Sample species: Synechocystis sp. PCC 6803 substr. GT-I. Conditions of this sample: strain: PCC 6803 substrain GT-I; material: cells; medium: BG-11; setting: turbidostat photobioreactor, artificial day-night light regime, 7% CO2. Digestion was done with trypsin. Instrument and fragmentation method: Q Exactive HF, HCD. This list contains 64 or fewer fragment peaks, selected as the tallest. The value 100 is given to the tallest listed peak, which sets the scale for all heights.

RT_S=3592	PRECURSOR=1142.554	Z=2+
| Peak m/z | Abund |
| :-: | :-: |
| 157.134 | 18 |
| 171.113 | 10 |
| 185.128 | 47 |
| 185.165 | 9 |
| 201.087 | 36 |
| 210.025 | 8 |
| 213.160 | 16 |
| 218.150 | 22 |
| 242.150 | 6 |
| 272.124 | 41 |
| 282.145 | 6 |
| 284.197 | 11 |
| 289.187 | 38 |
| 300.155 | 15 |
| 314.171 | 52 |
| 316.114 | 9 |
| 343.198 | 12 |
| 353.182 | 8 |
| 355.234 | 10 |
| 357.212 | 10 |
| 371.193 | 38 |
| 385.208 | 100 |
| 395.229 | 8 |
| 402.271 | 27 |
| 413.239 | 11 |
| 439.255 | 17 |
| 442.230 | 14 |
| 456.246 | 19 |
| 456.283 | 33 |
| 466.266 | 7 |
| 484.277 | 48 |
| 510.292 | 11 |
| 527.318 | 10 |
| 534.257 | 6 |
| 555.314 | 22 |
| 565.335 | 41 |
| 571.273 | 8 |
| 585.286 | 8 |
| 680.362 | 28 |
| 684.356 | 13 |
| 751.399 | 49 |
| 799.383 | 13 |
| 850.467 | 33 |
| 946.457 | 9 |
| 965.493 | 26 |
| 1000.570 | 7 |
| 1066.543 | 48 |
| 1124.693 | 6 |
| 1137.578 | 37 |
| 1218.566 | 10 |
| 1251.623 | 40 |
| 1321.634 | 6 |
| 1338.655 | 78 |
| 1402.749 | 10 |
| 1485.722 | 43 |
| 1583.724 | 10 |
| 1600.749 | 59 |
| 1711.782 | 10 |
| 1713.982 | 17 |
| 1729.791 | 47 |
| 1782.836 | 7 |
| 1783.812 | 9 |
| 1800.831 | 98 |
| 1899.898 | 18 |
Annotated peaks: 218.15 y2 +AK, 289.19 y3 +A, 402.27 y4 +L, 565.34 y5 +Y, 680.36 y6 +D, 751.40 y7 +A, 850.47 y8 +V, 965.49 y9 +D, 1066.54 y10 +T, 1137.58 y11 +A, 1251.62 y12 +N, 1338.66 y13 +S, 1485.72 y14 +F, 1600.75 y15 +D, 1729.79 y16 +E, 1800.83 y17 +A, 1899.90 y18 +V, 185.13 b2 +LA, 314.17 b3 +E, 385.21 b4 +A, 484.28 b5 +V, 555.31 b6 +A, 684.36 b7 +E, 799.38 b8 +D, 946.46 b9 +F, 1218.57 b12 +SNA, 1321.63 y13-NH3, 1583.72 y15-NH3, 1711.78 y16-H2O, 1783.81 y17-NH3, 466.27 b5-H2O, 157.13 a2, 357.21 a4, 456.28 a5, 527.32 a6, 171.11 internal AV, 201.09 internal AE, 242.15 internal AVA, 272.12 internal AEA, 282.15 internal EAV-H2O, 300.16 internal EAV, 316.11 internal AED, 371.19 internal AEAV
Top candidate: LAEAVAEDFSNATDVADYLAAK (confidence 99%)
Modifications: none | Theoretical neutral mass: 2283.0907 Da | Intensity explained: 86% | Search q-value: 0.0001 | Source protein: Argininosuccinate lyase (argH, P73257) | Location: 358-379 | Taxon: Synechocystis sp. | Neutral mass: 2283.093 Da